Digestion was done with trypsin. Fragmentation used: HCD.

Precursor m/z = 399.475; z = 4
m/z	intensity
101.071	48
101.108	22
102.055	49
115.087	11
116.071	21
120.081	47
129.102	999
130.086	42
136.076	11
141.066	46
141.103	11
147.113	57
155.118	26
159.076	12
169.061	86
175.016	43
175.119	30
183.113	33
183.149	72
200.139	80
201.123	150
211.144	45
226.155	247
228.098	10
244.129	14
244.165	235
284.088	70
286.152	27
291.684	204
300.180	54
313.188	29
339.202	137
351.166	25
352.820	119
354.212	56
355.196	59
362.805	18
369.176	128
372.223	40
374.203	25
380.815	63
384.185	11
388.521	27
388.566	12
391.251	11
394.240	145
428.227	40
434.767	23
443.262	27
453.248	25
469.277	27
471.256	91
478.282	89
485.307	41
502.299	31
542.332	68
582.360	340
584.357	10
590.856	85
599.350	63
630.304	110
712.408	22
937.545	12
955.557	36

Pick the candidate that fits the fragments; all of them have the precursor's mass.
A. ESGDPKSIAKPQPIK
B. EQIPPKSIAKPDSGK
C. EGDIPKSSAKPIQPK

Candidate C: EGDIPKSSAKPIQPK. Matched b and y ion counts: 5 for A, 1 for B and 13 for C.

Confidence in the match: almost certain
Matched peaks: 147.113 = y(1), 244.165 = y(2), 372.223 = y(3), 485.307 = y(4), 582.360 = y(5), 291.684 = y(5)^2, 391.251 = y(7)^2, 434.767 = y(8)^2, 955.557 = y(9), 478.282 = y(9)^2, 542.332 = y(10)^2, 590.856 = y(11)^2, 394.240 = y(11)^3, 129.102 = y(1)-H2O, 130.086 = y(1)-NH3, 226.155 = y(2)-H2O, 354.212 = y(3)-H2O, 355.196 = y(3)-NH3, 937.545 = y(9)-H2O, 469.277 = y(9)-H2O^2, 169.061 = b(2)-H2O, 284.088 = b(3)-H2O, 102.055 = a(1), 159.076 = a(2), 313.188 = internal-PKS, 339.202 = internal-PIQ, 374.203 = internal-KSSA, 471.256 = internal-PKSSA, 599.350 = internal-PKSSAK, 101.071 = imm(Q), 101.108 = imm(K)